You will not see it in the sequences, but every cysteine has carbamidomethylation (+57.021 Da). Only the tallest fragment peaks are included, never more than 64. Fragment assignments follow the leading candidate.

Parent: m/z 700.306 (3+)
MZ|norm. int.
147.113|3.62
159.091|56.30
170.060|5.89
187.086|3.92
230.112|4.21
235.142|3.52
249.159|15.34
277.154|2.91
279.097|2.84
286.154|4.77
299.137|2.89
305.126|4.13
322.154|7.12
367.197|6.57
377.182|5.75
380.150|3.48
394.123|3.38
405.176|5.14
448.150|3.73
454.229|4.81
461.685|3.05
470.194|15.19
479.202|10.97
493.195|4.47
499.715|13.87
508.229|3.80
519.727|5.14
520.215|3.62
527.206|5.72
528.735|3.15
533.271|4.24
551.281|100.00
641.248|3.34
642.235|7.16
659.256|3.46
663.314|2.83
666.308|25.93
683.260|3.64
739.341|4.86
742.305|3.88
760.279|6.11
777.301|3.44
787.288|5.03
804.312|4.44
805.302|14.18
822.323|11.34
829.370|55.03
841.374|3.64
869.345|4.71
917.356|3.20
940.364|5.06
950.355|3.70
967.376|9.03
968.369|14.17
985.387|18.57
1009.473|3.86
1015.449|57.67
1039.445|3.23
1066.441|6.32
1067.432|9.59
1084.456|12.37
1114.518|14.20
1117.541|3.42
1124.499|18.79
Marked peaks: 147.113 y1+ +K; 367.197 y3+ +GY; 454.229 y4+ +S; 551.281 y5+ +P; 666.308 y6+ +D; 829.370 y7+ +Y; 1015.449 y8+ +W; 508.229 y8++; 1114.518 y9+ +V; 659.256 b6+; 822.323 b7+ +Y; 985.387 b8+ +Y; 493.195 b8++; 1084.456 b9+ +V; 533.271 y5-H2O+; 499.715 y8-NH3++; 527.206 b5-NH3+; 641.248 b6-H2O+; 642.235 b6-NH3+; 804.312 b7-H2O+; 805.302 b7-NH3+; 967.376 b8-H2O+; 968.369 b8-NH3+; 1066.441 b9-H2O+; 1067.432 b9-NH3+; 279.097 internal DY; 286.154 internal VW; 394.123 internal DDY; 405.176 internal PSGY; 159.091 imm W
Match: QDGKDDYYVWYDPSGYK, 99%
Theoretical neutral mass: 2097.8956 Da; Matched intensity: 73%; Cleavages seen: 10 of 16; Source protein: alpha-glucosidase (NEZAVI_LOCUS11507, A0A9P0MRX4); Location: 145-161; Observed mass: 2097.896 Da; Residues the ladder does not order: Q1-D6, G15-Y16

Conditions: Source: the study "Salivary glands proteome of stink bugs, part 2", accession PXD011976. The origin of the sample is Nezara viridula. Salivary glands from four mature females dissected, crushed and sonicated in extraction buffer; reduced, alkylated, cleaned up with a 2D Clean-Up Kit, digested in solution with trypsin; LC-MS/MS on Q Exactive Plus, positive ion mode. Sample details: material: salivary glands; sex and stage: mature female; extract: soluble protein extract, trypsin digest. Cleavage enzyme: trypsin. MS used: Q Exactive Plus.